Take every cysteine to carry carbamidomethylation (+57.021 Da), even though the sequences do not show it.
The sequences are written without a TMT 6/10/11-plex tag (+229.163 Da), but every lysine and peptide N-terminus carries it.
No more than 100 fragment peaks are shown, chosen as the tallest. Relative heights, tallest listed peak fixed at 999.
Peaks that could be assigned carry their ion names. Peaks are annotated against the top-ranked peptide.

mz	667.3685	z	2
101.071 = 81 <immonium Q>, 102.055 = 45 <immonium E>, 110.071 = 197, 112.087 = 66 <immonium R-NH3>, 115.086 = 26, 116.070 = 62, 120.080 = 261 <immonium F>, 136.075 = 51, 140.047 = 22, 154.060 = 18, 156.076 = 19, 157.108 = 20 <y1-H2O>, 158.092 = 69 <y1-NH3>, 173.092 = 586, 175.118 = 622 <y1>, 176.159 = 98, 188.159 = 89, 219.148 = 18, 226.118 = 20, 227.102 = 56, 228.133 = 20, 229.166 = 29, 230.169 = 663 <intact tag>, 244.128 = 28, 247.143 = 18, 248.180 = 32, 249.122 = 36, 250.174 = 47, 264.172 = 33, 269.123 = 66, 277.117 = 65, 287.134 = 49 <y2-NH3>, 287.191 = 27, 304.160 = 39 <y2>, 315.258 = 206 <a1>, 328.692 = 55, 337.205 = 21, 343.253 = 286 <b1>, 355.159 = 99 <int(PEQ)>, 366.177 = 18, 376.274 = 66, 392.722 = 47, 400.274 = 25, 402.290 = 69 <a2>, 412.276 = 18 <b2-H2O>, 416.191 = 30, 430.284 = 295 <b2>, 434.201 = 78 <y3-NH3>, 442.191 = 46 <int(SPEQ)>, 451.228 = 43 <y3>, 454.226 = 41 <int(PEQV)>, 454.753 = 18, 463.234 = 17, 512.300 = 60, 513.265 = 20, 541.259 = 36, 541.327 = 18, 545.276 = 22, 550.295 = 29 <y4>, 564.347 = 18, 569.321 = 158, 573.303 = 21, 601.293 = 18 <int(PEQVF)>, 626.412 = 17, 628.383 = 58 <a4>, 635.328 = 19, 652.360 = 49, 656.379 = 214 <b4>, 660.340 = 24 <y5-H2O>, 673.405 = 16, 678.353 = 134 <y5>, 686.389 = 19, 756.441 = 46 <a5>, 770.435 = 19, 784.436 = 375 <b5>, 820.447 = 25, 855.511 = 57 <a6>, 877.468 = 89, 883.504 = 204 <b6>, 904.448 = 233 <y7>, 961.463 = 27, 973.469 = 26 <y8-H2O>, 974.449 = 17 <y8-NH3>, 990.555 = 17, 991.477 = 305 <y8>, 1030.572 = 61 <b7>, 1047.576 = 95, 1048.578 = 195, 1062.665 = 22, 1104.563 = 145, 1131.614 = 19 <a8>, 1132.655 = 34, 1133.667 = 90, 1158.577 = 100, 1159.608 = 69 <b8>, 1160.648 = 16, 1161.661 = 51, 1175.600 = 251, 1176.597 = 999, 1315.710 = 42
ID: LSPEQVFER
Probability: 99%
Elemental formula: C57[13C]4H97N14[15N]O18; Calculated mass: 1332.7241 Da; Explained intensity: 52%; Cleavages seen: 7 of 8; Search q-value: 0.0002; Species: Nematostella vectensis; Neutral mass: 1332.722 Da; Order not fixed by the main ion series: P3-E4

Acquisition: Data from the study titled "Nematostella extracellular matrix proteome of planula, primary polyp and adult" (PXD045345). The sample under study is from Nematostella vectensis. Experimental condition: material: decellularized mesoglea (extracellular matrix). The digest was prepared with trypsin. Source instrument: Q Exactive.